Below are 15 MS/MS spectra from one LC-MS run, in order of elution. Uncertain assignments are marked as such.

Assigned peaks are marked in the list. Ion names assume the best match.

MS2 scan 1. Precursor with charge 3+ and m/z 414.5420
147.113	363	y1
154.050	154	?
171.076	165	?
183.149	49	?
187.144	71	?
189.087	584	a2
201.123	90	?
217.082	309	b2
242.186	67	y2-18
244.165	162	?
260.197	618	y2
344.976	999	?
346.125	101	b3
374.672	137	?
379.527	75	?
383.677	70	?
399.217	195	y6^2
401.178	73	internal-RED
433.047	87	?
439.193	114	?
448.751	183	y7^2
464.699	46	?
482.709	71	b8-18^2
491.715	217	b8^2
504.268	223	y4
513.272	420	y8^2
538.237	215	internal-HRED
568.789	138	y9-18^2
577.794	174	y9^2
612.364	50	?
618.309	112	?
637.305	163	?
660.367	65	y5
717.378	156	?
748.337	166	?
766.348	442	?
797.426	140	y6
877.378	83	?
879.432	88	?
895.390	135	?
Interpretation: SEEVHREDLK
Assignment confidence: very high, 99%
Runners-up: none found

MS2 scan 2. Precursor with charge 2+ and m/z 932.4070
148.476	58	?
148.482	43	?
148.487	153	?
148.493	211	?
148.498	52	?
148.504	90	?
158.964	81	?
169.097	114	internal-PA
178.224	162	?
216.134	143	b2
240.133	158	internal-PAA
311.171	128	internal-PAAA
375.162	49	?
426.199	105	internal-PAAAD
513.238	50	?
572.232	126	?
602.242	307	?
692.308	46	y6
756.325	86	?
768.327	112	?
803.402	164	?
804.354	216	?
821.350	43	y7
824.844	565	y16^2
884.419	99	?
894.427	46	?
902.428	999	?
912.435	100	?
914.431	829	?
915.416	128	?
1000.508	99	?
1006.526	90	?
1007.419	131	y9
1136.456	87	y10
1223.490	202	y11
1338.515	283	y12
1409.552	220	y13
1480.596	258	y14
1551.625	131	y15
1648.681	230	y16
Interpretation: SKPAAADSEGEEEEDTAK
Assignment confidence: very high, 99%
Runners-up: none found

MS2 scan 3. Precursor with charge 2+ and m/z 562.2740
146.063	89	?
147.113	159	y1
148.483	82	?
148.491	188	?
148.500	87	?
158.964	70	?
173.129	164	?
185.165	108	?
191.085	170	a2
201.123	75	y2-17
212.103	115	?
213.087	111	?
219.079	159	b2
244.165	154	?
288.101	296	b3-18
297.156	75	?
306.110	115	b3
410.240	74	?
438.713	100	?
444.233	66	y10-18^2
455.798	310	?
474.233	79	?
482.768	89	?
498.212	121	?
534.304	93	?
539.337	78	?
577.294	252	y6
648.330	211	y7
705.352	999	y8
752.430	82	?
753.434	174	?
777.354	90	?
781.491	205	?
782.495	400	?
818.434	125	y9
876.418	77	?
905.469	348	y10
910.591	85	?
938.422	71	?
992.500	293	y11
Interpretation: MSSLGAGTNSAK
Assignment confidence: very high, 99%
Runners-up: none found

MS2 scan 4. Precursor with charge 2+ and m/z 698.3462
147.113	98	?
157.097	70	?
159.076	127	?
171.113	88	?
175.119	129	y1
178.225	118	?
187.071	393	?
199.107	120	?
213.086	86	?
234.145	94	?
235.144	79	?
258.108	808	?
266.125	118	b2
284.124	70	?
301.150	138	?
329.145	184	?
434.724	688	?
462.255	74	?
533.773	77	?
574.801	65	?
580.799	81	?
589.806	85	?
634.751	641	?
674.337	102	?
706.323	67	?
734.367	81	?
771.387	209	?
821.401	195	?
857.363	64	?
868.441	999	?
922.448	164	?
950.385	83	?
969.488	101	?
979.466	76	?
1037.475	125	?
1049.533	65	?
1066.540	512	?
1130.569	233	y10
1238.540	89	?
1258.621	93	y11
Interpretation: HQGEVLAVEEER
Assignment confidence: high, 90%
Runners-up: none found
Likely also present: GVSNDTSSLETER, 2+, precursor 697.82. Ions: 157.097 is b2 | 734.367 is y6 | 821.401 is y7 | 922.448 is y8 | 1037.475 is y9

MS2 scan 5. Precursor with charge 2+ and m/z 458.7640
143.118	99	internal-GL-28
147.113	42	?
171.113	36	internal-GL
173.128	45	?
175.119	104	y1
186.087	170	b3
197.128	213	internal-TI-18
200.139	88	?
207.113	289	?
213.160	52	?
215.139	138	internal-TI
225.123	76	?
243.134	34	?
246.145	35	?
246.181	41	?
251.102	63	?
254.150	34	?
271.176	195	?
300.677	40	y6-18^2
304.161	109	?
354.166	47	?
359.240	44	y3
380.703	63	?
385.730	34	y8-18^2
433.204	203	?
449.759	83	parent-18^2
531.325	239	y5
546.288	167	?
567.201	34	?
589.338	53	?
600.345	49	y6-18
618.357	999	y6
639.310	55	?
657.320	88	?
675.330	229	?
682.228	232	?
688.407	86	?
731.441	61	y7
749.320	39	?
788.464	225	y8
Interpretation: GAGLSATIAR
Assignment confidence: very high, 99%
Runners-up: none found

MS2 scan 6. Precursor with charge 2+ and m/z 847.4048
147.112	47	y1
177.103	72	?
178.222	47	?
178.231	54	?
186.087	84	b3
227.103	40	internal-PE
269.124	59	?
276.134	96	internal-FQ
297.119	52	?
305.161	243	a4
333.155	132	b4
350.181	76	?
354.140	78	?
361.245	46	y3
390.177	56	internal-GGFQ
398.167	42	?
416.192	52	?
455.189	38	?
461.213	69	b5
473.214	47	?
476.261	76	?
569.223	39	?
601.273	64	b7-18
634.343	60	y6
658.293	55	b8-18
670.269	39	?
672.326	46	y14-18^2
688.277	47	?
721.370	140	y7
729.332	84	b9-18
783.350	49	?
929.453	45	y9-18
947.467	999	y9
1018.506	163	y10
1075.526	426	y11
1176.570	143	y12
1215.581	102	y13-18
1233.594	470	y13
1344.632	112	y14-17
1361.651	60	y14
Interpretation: AGGFQGTGAPESGSETLK
Assignment confidence: very high, 99%
Runners-up: none found

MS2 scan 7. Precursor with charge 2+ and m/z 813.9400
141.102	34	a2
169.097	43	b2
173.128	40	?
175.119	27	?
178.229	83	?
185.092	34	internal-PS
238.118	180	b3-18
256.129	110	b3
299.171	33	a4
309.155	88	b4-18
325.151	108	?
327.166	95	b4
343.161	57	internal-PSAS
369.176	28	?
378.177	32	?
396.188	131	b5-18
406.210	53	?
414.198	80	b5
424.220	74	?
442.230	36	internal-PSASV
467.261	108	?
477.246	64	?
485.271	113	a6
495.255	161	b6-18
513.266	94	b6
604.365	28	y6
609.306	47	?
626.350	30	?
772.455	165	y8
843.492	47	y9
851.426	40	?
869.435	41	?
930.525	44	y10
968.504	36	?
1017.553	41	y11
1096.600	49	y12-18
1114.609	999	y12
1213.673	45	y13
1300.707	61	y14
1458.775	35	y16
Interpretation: APSASVPSSAPAGTTVVK
Assignment confidence: very high, 99%
Runners-up: none found

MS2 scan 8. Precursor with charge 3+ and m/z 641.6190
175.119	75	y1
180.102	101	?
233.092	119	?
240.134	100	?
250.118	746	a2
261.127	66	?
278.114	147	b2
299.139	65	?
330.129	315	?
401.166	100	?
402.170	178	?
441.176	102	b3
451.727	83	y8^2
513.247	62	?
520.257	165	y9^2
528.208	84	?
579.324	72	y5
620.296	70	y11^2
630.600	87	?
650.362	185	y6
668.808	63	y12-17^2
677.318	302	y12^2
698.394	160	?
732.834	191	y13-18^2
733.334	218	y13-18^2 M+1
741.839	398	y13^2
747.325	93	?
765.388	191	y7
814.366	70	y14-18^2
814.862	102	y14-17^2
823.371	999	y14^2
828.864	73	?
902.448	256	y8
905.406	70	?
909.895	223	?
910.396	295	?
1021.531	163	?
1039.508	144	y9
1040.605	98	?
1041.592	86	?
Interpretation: NYYENAEHHDAGFSIR
Assignment confidence: very high, 99%
Runners-up: none found

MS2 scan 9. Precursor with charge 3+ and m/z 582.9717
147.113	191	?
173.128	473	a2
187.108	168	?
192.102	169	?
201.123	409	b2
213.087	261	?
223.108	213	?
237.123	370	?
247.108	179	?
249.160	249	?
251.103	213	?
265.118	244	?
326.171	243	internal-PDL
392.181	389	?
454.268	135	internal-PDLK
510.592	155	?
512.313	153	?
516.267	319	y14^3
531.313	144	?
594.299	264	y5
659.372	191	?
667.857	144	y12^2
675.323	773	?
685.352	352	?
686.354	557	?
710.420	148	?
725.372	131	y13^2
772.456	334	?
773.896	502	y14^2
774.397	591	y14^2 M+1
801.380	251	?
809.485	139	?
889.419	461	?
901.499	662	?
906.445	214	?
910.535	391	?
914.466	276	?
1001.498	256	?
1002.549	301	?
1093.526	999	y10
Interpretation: VTPDLKPTETANSAFR
Assignment confidence: high, 90%
Runners-up: none found
Likely also present: YTELQLEAAK, 2+, precursor 583.31. Ions: 147.113 is y1 | 265.118 is b2 | 531.313 is y5 | 659.372 is y6 | 772.456 is y7 | 901.499 is y8 | 1002.549 is y9

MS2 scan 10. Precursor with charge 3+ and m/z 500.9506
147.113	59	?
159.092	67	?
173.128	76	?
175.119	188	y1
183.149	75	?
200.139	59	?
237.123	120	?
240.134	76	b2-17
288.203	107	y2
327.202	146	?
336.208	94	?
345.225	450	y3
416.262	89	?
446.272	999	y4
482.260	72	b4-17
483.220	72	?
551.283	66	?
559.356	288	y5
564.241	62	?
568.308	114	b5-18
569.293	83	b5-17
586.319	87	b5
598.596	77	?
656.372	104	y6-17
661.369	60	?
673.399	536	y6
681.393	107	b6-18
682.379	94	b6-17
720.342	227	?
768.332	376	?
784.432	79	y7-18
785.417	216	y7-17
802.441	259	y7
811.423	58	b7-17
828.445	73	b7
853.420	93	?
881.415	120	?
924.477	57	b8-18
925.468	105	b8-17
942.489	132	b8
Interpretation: QKLESIENLTGLR
Assignment confidence: very high, 99%
Runners-up: none found

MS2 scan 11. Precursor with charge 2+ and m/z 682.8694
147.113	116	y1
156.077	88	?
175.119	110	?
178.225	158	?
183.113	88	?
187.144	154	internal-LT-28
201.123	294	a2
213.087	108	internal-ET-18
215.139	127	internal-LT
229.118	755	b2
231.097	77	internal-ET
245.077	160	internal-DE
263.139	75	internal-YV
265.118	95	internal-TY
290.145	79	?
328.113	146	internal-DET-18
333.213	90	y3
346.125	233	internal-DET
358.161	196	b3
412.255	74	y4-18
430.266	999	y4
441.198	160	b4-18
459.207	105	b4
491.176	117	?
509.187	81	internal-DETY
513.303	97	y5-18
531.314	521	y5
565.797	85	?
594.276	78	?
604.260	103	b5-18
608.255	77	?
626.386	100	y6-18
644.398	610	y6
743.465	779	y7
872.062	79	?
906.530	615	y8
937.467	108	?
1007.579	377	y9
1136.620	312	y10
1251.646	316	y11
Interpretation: IDETYVLTPSVK
Assignment confidence: very high, 99%
Runners-up: none found

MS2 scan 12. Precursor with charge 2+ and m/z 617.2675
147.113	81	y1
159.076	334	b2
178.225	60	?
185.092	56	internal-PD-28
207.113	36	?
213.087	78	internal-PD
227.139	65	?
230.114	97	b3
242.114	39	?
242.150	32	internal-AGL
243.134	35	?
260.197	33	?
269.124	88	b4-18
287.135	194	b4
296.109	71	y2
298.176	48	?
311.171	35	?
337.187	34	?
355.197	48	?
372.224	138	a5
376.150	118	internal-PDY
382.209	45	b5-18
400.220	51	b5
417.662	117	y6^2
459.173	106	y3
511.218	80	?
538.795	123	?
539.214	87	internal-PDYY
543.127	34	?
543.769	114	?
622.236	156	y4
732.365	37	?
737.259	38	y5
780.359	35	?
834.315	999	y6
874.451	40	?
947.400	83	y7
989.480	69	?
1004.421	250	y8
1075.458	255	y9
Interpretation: SAAGLPDYYC[Methylthio]K
Assignment confidence: very high, 99%
Runners-up: none found

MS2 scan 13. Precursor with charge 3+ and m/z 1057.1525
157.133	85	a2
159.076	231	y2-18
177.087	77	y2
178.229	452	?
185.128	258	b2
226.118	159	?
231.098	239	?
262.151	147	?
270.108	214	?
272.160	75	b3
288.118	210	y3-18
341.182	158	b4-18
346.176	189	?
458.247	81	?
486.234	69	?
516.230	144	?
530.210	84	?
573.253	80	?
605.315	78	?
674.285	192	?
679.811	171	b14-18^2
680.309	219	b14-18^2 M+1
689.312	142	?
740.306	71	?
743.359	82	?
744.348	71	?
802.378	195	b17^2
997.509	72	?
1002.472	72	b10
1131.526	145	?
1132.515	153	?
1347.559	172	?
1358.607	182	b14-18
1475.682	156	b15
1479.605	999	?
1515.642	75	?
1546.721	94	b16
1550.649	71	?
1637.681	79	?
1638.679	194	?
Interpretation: LASSGDVDKEESGTVAGVESEAVVESTETEGT
Assignment confidence: high, 90%
Runners-up: none found

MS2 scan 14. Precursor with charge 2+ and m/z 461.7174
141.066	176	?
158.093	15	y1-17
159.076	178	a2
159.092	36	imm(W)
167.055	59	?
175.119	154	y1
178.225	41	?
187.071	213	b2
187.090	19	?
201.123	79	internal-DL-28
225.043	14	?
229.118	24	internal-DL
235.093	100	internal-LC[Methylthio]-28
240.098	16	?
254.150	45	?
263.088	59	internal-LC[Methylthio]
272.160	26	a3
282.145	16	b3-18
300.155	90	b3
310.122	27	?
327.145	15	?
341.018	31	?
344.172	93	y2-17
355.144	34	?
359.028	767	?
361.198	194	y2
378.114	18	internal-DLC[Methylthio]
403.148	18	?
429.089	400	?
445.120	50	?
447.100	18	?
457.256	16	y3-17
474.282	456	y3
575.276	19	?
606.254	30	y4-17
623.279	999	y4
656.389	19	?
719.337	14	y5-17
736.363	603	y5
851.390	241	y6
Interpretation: ADLC[Methylthio]LWR
Assignment confidence: very high, 99%
Runners-up: none found

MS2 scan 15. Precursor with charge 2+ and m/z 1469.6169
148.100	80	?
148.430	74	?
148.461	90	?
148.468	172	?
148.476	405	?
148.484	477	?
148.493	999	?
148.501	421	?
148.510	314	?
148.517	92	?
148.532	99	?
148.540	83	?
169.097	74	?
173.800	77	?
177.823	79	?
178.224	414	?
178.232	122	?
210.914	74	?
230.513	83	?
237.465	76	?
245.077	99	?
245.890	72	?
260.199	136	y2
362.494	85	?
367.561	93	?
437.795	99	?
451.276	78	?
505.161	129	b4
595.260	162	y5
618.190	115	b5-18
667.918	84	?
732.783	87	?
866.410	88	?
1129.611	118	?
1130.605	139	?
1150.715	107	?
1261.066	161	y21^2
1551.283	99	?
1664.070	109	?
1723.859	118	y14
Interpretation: [Acetyl]-MEDSMDMDMSPLRPQNYLFGC[Methylthio]ELK
Assignment confidence: low, 60%
Runners-up: none found

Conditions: Sample source (organism): Mus musculus. Recorded for this sample: strain: TSGFP trophoblast stem cell line; material: trophoblast stem cells; genotype: Tbl1x-3xFlag overexpression; treatment: PD0325901; dose: 3 µM; extract: anti-FLAG co-immunoprecipitation of nuclear extract, on-bead digest; method: Orbitrap Fusion Lumos. Digestion: trypsin. The data were collected using HCD fragmentation.